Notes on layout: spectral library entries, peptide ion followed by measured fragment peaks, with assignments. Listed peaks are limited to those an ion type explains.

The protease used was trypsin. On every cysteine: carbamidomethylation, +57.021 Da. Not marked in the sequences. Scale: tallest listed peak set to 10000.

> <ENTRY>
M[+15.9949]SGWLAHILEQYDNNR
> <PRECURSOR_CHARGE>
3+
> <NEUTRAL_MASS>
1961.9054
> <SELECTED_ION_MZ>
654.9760
m/z	Intensität	Zuordnung
136.076	1381	Y immonium
159.091	1338	W immonium
171.077	934	b2-CH4SO
175.120	1777	y1
207.080	887	a2
209.103	831	internal AH
223.155	921	internal HI-CO
235.075	2437	b2
244.109	497	internal GW
251.150	519	internal HI
292.096	744	b3
322.188	3054	internal LAH
386.178	693	y3-NH3
403.206	5249	y3
518.235	2942	y4
651.312	495	y10++
681.298	3245	y5
792.327	1432	y6-NH3
809.348	2786	y6
938.406	3469	y7
1051.485	10000	y8
1147.542	790	y9-NH3
1164.565	3181	y9
ID confidence: firm, 99%

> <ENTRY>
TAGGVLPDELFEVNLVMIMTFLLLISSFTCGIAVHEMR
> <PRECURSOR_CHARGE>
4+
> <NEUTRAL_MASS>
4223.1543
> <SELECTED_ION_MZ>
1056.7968
m/z	Intensität	Zuordnung
306.159	821	y2
327.202	759	internal VNL
342.129	1121	internal PDE
358.208	933	a5
362.206	646	internal TFL
368.192	1757	b5-H2O
374.244	758	internal FLL
386.203	1786	b5
435.205	599	y3
455.212	1053	internal LPDE
471.292	434	a6
475.294	302	internal TFLL
481.276	2708	b6-H2O
499.288	1627	b6
572.260	2382	y4
602.281	294	internal PDELF
671.321	1122	y5
731.324	1375	internal PDELFE
742.365	2365	y6
840.402	596	b9
912.473	1682	y8
953.496	730	b10
1072.500	1431	y9
1173.546	3677	y10
1229.606	1099	b12
1320.608	1064	y11
1407.663	2325	y12
1494.681	10000	y13
1555.788	947	b15
1607.772	3521	y14
1720.839	2629	y15
ID confidence: firm, 99%